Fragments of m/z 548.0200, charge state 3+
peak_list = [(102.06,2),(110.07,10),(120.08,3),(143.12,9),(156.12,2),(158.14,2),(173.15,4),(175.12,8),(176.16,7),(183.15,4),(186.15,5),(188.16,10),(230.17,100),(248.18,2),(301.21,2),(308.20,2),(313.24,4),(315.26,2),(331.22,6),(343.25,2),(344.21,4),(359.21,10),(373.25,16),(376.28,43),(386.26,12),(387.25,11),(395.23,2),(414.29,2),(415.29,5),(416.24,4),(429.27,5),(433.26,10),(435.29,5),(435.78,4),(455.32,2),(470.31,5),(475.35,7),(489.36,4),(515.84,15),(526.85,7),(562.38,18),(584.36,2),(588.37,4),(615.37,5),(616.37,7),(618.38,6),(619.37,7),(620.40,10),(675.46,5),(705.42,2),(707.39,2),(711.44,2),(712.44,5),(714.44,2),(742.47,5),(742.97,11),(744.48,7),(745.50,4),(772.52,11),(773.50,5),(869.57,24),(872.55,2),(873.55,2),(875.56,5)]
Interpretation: (tmt)-EGK(tmt)PPISVK(tmt) 0.90
Chemical formula: C67[13C]12H135N14[15N]3O19 | Calculated mass: 1641.0434 Da | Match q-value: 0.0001 | Protein: AP-1 complex subunit mu-1 (Ap1m1, P35585) | Position in protein: 371-379 | Protein's organism: Mus musculus | Residues the ladder does not order: none
Annotation:
cleaved tag	230.17
y1	376.28
y6	869.57
y3	562.38
b3++	387.25
y5	772.52
b1	359.21
y2	475.35
a1	331.22
y4	675.46
y6++	435.29
b2	416.24
a3	745.50
b4++	435.78
int PPIS	395.23
imm. E	102.06
b7++	584.36
int PPI	308.20

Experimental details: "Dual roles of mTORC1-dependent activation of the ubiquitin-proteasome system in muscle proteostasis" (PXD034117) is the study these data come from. Sample organism: Mus musculus. Sample details: material: skeletal muscle. Digest: trypsin. The mass spectrometer was Q Exactive HF.